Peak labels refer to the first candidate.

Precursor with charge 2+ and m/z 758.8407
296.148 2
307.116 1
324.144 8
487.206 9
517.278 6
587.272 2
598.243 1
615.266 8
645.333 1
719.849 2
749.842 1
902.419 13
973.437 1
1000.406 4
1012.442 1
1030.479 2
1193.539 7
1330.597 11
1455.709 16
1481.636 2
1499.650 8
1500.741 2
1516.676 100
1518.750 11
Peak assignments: 517.278: y4, 645.333: y6 +GA, 902.419: y8 +PC[Carbamidomethyl], 1030.479: y9 +Q, 1193.539: y10 +Y, 1330.597: y11 +H, 324.144: b2 +WH, 487.206: b3 +Y, 615.266: b4 +Q, 1000.406: b8, 598.243: b4-17, 296.148: a2, 587.272: a4, 749.842: precursor-18(2+), 1516.676: precursor
Plausible peptides:
1. WHYQPC[Carbamidomethyl]GAPC[Carbamidomethyl]LK, 0.99
PTMs: carbamidomethylation on C6 and carbamidomethylation on C10 | Formula: C68H97N19O17S2 | Calculated monoisotopic mass: 1515.6751 Da | Explained intensity: 80% | Bonds covered: 6 of 11 | Species: Rattus norvegicus | Residues whose order the peaks leave open: P5-C6, G7-A8, P9-K12

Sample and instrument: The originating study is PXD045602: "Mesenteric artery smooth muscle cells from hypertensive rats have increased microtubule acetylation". The sample material stems from Rattus norvegicus. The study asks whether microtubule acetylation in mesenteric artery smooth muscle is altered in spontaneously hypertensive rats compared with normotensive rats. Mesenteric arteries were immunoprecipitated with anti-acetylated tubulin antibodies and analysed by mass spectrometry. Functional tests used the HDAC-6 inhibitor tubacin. Sample details: material: mesenteric artery; extract: anti-acetylated tubulin immunoprecipitation, trypsin and Glu-C digest. The protease used was trypsin. Instrument = timsTOF Pro. Peaks come from MaxQuant's processed lists, in which most multiply charged fragments are given as 1+.